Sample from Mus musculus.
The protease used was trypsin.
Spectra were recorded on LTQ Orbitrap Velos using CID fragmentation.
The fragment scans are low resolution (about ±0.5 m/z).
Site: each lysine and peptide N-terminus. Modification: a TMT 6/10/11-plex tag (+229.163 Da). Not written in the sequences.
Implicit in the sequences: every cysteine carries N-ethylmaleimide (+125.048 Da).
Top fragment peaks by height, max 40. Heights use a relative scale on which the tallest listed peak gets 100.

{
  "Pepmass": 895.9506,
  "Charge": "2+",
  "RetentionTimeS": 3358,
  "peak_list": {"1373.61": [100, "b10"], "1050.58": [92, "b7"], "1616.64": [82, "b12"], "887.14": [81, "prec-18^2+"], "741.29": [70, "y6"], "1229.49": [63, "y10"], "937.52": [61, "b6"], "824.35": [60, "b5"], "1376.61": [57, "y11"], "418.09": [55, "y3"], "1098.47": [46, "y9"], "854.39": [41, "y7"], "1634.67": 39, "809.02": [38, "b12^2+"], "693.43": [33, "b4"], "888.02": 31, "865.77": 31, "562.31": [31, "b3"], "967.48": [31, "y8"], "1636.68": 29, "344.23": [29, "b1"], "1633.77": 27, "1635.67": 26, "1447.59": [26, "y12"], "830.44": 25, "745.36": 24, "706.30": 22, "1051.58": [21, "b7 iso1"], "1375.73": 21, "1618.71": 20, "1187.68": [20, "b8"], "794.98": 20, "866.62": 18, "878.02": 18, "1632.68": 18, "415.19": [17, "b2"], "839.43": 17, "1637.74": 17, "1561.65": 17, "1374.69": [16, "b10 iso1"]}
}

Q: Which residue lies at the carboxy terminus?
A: The residue is arginine (R).

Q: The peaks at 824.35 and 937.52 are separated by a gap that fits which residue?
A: A residue mass of 113.08, that of leucine or isoleucine (L/I), matches the observed gap of 113.17.

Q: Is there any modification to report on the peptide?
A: No, nothing to report.

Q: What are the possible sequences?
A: NAFMMLIHADQDR
Estimated probability: 99%

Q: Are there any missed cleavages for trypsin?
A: No site was missed.

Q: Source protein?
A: Coatomer subunit beta (Copb1, Q9JIF7), residues 192 to 204.

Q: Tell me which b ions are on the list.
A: b1, b2, b3, b4, b5, b6, b7, b8, b10 and b12.

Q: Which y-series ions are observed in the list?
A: y3, y6, y7, y8, y9, y10, y11 and y12.